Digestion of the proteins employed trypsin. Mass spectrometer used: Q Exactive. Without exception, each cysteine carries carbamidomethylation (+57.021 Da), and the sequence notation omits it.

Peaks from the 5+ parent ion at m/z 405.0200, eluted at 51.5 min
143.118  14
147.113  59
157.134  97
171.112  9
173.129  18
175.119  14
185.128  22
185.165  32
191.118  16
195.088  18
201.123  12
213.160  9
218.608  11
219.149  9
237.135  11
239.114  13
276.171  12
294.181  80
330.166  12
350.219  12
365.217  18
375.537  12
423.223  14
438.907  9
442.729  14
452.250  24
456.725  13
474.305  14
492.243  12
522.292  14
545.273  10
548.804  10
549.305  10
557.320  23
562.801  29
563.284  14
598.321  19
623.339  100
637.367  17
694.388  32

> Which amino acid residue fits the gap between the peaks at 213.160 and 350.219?
The step is 137.059; histidine (H) has residue mass 137.059 and matches it.

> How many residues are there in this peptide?
19 amino acid residues.

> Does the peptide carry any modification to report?
No, nothing to report.

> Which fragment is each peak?
147.113 [y1], 185.165 [a2], 213.160 [b2], 276.171 [y2-H2O], 294.181 [y2], 350.219 [b3], 365.217 [y3], 375.537 [b11 3+], 452.250 [y4], 562.801 [b11 2+], 563.284 [y5-NH3], 598.321 [b12 2+], 637.367 [b6]

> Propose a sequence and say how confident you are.
1. IVHTSVHGVGHAFVQSAFK [high]

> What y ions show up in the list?
y1, y2, y3 and y4.

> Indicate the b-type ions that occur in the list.
b2, b3, b6, b11 and b12.

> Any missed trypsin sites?
None present.

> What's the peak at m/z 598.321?
The annotation at m/z 598.321 is b12 2+, which stands for the first 12 residues (IVHTSVHGVGHA), charge 2+.